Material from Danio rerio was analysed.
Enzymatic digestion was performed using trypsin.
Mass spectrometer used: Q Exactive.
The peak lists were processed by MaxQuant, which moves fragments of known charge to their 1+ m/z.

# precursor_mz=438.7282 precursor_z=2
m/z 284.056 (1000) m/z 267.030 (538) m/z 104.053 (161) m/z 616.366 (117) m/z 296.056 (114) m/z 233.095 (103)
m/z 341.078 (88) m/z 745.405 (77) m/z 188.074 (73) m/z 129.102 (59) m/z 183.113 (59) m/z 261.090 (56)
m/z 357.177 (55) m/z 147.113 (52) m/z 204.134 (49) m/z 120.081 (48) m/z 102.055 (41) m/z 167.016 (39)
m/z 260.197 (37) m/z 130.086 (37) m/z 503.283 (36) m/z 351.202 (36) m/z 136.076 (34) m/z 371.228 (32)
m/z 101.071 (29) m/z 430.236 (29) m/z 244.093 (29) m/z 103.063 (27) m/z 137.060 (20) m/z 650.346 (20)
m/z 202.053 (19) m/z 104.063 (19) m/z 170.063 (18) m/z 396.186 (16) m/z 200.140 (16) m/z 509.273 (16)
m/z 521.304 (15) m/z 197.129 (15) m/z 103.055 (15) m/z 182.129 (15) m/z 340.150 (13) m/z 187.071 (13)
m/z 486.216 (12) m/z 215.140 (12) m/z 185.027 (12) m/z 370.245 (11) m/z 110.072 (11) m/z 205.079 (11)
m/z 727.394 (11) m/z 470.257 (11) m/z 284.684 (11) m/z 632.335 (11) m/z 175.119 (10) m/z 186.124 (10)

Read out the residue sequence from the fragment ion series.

Precursor neutral mass is 875.442 Da (m/z 438.7282, charge state 2+).

y ions, from the C-terminus, starting at water plus a proton (19.018):
y1 147.113: +128.095 = K
y2 260.197: +113.084 = L/I
y4 503.283: +243.086 = a gap that could be D + Q, or E + N, or G + W
y5 616.366: +113.083 = L/I
y6 745.405: +129.039 = E
Between the last y ion and the whole peptide (MH+): 131.04 = M

Reading, N- to C-terminus: MEL<gap 243.086>LK (unresolved stretches are given as masses). Read L as L or I.

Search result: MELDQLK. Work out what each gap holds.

243.086: DQ, 243.086 by calculation
Calculated mass 875.442 Da; observed 875.442 Da.

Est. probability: 95%
Annotation: Q immonium at 101.07, E immonium at 102.06, M immonium at 104.05, y1-H2O at 129.10, y1-NH3 at 130.09, y1 at 147.11, a2 at 233.10, y2 at 260.20, b2 at 261.09, internal LDQ at 357.18, y3-H2O at 370.25, y3-NH3 at 371.23, internal LDQL at 470.26, internal ELDQ at 486.22, y4 at 503.28, y5 at 616.37, y6-H2O at 727.39, y6 at 745.41